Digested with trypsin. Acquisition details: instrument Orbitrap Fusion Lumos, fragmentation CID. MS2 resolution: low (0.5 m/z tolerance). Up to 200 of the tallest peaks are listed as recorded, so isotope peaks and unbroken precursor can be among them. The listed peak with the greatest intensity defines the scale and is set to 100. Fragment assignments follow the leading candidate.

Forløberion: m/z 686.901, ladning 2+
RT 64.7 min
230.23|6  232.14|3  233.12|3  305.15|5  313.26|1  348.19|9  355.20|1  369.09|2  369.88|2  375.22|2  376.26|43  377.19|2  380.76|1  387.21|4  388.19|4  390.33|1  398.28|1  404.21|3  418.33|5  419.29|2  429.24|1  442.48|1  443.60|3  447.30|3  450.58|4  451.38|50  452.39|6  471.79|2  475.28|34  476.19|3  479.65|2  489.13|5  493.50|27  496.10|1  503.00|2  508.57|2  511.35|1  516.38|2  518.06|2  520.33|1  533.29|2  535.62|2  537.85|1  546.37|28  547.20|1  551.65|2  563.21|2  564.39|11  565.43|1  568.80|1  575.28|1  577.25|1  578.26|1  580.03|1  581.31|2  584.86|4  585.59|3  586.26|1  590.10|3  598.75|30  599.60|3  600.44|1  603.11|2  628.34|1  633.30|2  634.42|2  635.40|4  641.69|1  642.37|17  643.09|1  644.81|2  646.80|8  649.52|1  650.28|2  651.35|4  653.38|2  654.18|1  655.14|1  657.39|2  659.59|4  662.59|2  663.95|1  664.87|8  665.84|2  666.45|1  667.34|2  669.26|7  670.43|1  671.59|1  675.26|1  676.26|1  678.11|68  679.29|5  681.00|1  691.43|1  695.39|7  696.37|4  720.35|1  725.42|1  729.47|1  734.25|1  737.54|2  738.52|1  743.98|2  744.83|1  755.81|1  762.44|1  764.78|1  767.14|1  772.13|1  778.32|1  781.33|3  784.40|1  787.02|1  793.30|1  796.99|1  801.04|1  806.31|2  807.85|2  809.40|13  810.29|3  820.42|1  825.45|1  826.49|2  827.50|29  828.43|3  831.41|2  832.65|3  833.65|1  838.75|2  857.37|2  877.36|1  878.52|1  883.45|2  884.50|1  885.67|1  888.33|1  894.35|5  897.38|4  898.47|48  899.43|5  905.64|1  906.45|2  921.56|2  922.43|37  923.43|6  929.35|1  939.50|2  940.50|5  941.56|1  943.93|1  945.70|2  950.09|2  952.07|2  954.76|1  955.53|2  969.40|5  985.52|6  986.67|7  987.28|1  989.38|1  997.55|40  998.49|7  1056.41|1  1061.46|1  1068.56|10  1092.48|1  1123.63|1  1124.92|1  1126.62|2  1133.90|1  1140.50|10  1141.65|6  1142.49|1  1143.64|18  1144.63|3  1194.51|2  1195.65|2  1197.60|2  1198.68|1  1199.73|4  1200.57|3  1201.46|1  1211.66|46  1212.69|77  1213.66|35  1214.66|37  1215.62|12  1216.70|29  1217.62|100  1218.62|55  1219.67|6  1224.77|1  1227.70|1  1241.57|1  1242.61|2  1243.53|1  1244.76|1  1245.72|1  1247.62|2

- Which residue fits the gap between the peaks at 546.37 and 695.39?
  Difference 149.02, in line with cysteine (C) with methylthio (MMTS) blocking (residue mass 149.00).

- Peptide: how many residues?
  Length: 7 residues.

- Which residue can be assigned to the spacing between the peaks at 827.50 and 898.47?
  Delta = 70.97; match: alanine (A) (residue mass 71.04).

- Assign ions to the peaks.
  678.11 prec-18^2; 451.38 y1; 898.47 y5; 376.26 b1; 997.55 y6; 922.43 b6; 475.28 b2; 827.50 y4; 546.37 b3; 809.40 b5; 564.39 y2; 348.19 a1; 695.39 b4; 998.49 y6 M+1; 452.39 y1 M+1; 923.43 b6 M+1; 899.43 y5 M+1; 696.37 b4 M+1; 810.29 b5 M+1; 447.30 a2; 828.43 y4 M+1; 476.19 b2 M+1; 667.34 a4; 377.19 b1 M+1; 547.20 b3 M+1; 565.43 y2 M+1

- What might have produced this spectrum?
  [TMTpro]-AVAC[Methylthio]NIK[TMTpro]
Probability: 0.99
Other contenders: none close

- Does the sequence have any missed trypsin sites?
  The peptide contains none.